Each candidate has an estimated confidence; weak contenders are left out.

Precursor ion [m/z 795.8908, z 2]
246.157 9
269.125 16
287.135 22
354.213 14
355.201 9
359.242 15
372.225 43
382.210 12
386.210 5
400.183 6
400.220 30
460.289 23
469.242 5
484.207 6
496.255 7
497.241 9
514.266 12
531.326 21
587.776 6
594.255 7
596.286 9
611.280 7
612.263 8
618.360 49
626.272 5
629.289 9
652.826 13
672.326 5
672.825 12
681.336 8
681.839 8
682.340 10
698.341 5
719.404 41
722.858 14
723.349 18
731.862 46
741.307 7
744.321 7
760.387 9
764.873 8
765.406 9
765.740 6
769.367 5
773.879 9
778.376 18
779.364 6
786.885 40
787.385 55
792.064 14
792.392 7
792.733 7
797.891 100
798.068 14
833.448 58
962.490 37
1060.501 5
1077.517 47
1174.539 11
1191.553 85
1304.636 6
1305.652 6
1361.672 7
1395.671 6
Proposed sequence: GATGINDENTSATIAR (confidence 0.99)
Modifications: none
Matched intensity: 75%
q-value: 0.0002
Specificity: one end was not made by the enzyme
Residues whose order the peaks leave open: G1-A2, A15-R16
Explained peaks: 1191.553 [y11], 833.448 [y8], 787.385 [p-17^2+], 618.360 [y6], 1077.517 [y10], 731.862 [y14^2+], 372.225 [a5], 719.404 [y7], 786.885 [p-18^2+], 962.490 [y9], 400.220 [b5], 460.289 [y4], 287.135 [b4], 531.326 [y5], 723.349 [y14-17^2+], 269.125 [b4-18], 359.242 [y3], 722.858 [y14-18^2+], 652.826 [y12^2+], 514.266 [b6], 382.210 [b5-18], 672.825 [y13-17^2+], 1174.539 [y11-17], 682.340 [y13^2+ 2nd isotope], 246.157 [y2], 497.241 [b6-17], 629.289 [b7], 596.286 [y11^2+], 681.839 [y13^2+ isotope], 681.336 [y13^2+], 612.263 [b7-17], 496.255 [b6-18], 1361.672 [y13], 611.280 [b7-18], 741.307 [b8-17], 587.776 [y11-17^2+], 400.183 [int(GIND)], 1304.636 [y12], 672.326 [y13-18^2+], 1060.501 [y10-17]

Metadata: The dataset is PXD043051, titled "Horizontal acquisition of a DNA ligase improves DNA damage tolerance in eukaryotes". Taxon: Adineta vaga. The sample: material: whole animal soluble protein extract. Digestion: trypsin. The data come from timsTOF Pro.